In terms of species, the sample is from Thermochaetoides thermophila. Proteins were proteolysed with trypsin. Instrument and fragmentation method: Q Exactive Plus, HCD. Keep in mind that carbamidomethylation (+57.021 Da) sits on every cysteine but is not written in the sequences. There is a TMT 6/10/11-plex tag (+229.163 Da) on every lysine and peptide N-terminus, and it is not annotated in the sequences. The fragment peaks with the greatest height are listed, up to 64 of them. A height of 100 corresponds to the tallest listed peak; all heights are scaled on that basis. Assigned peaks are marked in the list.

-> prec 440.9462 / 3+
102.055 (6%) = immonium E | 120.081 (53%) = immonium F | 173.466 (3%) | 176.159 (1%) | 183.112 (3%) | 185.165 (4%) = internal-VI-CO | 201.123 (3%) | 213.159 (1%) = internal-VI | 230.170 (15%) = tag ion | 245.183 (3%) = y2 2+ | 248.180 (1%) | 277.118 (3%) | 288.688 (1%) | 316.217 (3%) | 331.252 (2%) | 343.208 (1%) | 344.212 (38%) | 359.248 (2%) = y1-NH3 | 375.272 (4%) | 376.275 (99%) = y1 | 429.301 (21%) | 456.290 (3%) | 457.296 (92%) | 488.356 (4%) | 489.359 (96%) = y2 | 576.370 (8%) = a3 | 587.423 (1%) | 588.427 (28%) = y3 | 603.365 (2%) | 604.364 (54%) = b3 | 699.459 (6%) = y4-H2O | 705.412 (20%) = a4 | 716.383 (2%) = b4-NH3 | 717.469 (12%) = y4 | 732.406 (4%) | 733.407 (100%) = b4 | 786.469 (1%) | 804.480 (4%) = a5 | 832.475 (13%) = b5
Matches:
1. IFNEVIK (0.55)
2. IFNEVLK (0.35)
Leucine and isoleucine cannot be told apart here.
Neutral mass: 1319.817 Da